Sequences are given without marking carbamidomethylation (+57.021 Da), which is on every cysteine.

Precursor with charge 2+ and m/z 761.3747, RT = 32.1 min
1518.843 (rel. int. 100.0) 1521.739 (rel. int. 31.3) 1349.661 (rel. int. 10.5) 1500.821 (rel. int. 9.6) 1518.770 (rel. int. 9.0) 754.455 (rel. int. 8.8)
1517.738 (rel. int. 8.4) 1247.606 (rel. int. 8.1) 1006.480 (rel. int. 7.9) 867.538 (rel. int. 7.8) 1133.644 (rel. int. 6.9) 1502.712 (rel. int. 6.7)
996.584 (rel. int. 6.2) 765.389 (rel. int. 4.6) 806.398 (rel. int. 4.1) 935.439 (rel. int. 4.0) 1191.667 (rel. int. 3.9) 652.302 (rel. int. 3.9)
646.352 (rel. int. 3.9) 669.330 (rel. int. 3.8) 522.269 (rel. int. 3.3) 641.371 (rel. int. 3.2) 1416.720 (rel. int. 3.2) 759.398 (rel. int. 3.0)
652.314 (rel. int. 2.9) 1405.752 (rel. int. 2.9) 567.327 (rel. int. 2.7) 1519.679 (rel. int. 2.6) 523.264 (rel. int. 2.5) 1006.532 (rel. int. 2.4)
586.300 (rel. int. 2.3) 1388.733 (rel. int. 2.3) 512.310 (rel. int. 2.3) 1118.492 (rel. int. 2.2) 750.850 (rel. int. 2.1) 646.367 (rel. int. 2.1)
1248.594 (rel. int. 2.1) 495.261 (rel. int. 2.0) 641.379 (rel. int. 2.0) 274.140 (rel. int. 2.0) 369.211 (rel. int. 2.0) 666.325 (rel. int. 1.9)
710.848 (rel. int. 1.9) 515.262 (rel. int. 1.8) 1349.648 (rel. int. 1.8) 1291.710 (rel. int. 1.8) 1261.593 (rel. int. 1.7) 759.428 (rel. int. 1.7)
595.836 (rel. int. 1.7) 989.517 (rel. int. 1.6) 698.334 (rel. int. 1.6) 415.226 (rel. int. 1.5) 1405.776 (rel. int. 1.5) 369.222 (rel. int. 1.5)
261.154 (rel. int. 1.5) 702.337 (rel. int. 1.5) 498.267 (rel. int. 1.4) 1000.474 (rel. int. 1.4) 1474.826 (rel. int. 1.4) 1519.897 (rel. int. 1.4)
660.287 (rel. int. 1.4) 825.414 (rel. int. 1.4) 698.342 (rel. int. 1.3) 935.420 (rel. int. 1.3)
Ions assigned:
y2 +NK	261.154
y4 +NF	522.269
y5 +F	669.330
y6 +H	806.398
y7 +E	935.439
y8 +A	1006.480
y10 +LE	1248.594
y11 +T	1349.648
y12++ +A	710.848
b3 +TAT	274.140
b9	1000.474
b11 +NF	1261.593
y5-NH3	652.314
y9-NH3	1118.492
y11-H2O++	666.325
y12-NH3++	702.337
b4-H2O	369.211
b7-H2O	698.334
p	1521.739
Possible peptides:
1) TATLEAEHFNFNK, 90%
Theoretical neutral mass: 1520.7260 Da | Precursor mass error: +5.8 ppm | Cleavages seen: 9 of 12 | Observed mass: 1520.735 Da | Residues the ladder does not order: L4-E5, N10-F11, N12-K13

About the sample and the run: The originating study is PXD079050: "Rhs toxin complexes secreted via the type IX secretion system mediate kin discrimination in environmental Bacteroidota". Sample from Chryseobacterium nematophagum. Experimental condition: material: culture supernatant (secreted proteins); time: overnight culture; extract: TCA precipitation. Enzyme used for proteolysis: trypsin. Recorded on timsTOF HT.